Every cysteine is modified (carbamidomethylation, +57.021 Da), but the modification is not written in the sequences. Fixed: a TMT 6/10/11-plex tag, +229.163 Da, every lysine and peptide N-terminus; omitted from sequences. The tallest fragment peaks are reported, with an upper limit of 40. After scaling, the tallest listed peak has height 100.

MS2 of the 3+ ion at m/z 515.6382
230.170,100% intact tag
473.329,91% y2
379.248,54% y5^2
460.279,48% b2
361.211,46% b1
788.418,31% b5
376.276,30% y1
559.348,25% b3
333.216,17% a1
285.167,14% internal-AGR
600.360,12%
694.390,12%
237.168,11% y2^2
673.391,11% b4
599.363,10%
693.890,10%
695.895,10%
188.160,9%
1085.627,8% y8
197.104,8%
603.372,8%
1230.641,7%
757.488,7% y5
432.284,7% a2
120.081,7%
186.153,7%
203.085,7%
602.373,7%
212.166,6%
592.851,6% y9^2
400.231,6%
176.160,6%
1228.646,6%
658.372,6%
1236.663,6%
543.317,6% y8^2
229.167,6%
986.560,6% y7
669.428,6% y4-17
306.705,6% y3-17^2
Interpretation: MVVNDAGRPK - 99%
Mods: only the fixed ones
Precursor error: +1.1 ppm
Intensity explained: 77%
Cleavages seen: 7 of 9
Source protein: Heat shock cognate 71 kDa protein (Hspa8, P63017)
Protein positions: 93-102
Species: Mus musculus
Measured neutral mass: 1543.893 Da
Cleavage: one end was not made by the enzyme

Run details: Species: Mus musculus. Sample conditions: material: liver. Proteins were cut into peptides with trypsin. The data come from Q Exactive HF.